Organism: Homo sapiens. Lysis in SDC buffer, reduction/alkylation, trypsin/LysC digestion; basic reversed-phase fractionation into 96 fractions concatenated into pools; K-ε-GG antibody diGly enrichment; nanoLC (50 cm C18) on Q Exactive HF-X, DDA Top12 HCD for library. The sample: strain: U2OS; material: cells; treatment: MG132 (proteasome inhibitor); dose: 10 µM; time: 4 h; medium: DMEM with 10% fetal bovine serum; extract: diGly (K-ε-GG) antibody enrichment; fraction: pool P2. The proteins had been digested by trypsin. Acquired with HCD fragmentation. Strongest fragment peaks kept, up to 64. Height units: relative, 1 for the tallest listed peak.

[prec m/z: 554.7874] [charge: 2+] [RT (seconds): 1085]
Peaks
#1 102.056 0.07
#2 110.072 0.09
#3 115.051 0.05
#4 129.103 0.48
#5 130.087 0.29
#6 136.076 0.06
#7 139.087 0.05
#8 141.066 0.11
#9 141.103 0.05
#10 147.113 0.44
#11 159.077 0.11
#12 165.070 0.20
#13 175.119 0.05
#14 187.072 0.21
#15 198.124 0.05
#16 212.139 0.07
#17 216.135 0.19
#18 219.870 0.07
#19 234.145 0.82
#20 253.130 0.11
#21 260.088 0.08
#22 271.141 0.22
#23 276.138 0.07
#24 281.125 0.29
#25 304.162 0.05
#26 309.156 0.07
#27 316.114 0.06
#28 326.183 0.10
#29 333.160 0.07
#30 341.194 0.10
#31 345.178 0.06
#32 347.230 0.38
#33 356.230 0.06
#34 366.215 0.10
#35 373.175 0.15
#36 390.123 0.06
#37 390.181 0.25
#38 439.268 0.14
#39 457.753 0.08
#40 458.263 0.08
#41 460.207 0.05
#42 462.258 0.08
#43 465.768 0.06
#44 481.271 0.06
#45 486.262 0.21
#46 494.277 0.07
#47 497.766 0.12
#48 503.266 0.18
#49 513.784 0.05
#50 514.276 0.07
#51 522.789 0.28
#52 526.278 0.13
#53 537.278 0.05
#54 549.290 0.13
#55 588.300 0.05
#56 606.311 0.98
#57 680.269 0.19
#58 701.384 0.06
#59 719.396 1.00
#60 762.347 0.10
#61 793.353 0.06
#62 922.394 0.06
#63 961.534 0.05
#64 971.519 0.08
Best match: M(+15.99)K(+114.04)LGSDISK (secure)
Modifications: oxidation on M1 and a diglycine remnant of ubiquitin on K2; Molecular formula: C45H81N13O17S; Calculated monoisotopic mass: 1107.5594 Da; Mass error: +0.8 ppm; Matched intensity: 62%; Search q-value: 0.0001; Order not fixed by the main ion series: none
What each peak is:
| m/z | ion |
|---|---|
| 147.113 | y1 +K |
| 234.145 | y2 +S |
| 347.230 | y3 +I |
| 462.258 | y4 +D |
| 549.290 | y5 +S |
| 606.311 | y6 +G |
| 719.396 | y7 +L |
| 961.534 | y8 +K(+114.04) |
| 481.271 | y8 2+ |
| 390.181 | b2 +M(+15.99)K(+114.04) |
| 503.266 | b3 +L |
| 762.347 | b6 +GSD |
| 129.103 | y1-H2O |
| 130.087 | y1-NH3 |
| 216.135 | y2-H2O |
| 588.300 | y6-H2O |
| 701.384 | y7-H2O |
| 326.183 | b2-CH4SO |
| 439.268 | b3-CH4SO |
| 522.789 | prec-CH4SO 2+ |
| 260.088 | internal GSD |
| 356.230 | internal K(+114.04)L |
| 373.175 | internal LGSD |